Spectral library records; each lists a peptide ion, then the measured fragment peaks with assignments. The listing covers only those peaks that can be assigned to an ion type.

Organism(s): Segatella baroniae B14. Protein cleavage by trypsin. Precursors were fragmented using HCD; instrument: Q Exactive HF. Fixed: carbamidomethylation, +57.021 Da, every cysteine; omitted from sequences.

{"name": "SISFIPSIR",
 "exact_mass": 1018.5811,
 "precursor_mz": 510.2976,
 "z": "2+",
 "mz": [86.097, 120.081, 173.128, 175.119, 201.123, 207.113, 235.107, 236.648, 270.145, 288.155, 348.192, 417.212, 435.224, 454.279, 455.261, 472.287, 585.372, 732.440, 801.460, 819.472],
 "intensity": [254, 127, 1000, 72, 234, 83, 98, 20, 87, 59, 18, 64, 13, 13, 99, 529, 142, 128, 16, 624],
 "assignment": ["imm L/I", "imm F", "a(2)", "y(1)", "b(2)", "internal SF-CO", "internal SF", "y(4)++", "b(3)-H2O", "b(3)", "internal ISF", "b(4)-H2O", "b(4)", "y(4)-H2O", "y(4)-NH3", "y(4)", "y(5)", "y(6)", "y(7)-H2O", "y(7)"]}
Estimated confidence: 0.99

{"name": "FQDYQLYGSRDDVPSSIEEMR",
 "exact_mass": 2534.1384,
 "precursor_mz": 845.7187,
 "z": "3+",
 "mz": [201.123, 259.107, 276.134, 306.158, 391.159, 474.725, 764.360, 789.363, 851.392, 870.895, 927.438, 948.444, 982.957, 991.467, 1047.512, 1072.999, 1122.002, 1130.516, 1186.032, 1194.543, 1488.640],
 "intensity": [140, 71, 159, 115, 179, 82, 74, 250, 127, 382, 361, 443, 90, 300, 206, 397, 109, 1000, 127, 71, 90],
 "assignment": ["internal SI", "b(2)-NH3", "b(2)", "y(2)", "b(3)", "y(8)++", "y(6)", "y(14)++", "y(7)", "y(15)++", "y(16)++", "y(8)", "y(17)-NH3++", "y(17)++", "y(9)", "y(18)++", "y(19)-NH3++", "y(19)++", "y(20)-NH3++", "y(20)++", "b(12)"]}
Estimated confidence: 0.99

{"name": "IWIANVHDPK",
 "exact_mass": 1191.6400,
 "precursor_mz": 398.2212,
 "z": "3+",
 "mz": [84.081, 86.097, 110.072, 129.103, 130.087, 147.113, 159.092, 226.155, 244.166, 253.093, 272.176, 299.172, 300.171, 352.162, 466.205, 496.251, 780.402],
 "intensity": [255, 1000, 123, 318, 132, 286, 285, 153, 884, 291, 475, 110, 218, 103, 133, 55, 157],
 "assignment": ["imm K-NH3", "imm L/I", "imm H", "y(1)-H2O", "y(1)-NH3", "y(1)", "imm W", "y(2)-H2O", "y(2)", "internal HD", "a(2)", "internal IAN", "b(2)", "internal VHD", "internal NVHD", "y(4)", "y(7)"]}
Estimated confidence: 0.98

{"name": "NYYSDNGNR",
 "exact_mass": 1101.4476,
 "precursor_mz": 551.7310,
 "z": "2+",
 "mz": [88.040, 136.076, 175.119, 250.119, 278.112, 441.177, 460.227, 662.283, 808.327, 825.348],
 "intensity": [133, 971, 238, 918, 211, 142, 361, 816, 150, 1000],
 "assignment": ["imm D", "imm Y", "y(1)", "a(2)", "b(2)", "b(3)", "y(4)", "y(6)", "y(7)-NH3", "y(7)"]}
Estimated confidence: 0.99

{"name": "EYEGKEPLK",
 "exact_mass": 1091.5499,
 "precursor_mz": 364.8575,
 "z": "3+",
 "mz": [84.045, 84.081, 86.097, 102.055, 129.102, 130.086, 136.076, 147.113, 260.197, 265.117, 336.208, 357.249, 391.724, 468.282, 486.293],
 "intensity": [345, 629, 410, 501, 1000, 412, 659, 608, 117, 99, 332, 280, 313, 211, 128],
 "assignment": ["imm E-H2O", "imm K-NH3", "imm L/I", "a(1)", "y(1)-H2O", "y(1)-NH3", "imm Y", "y(1)", "y(2)", "a(2)", "y(6)++", "y(3)", "y(7)-H2O++", "y(4)-H2O", "y(4)"]}
Estimated confidence: 0.99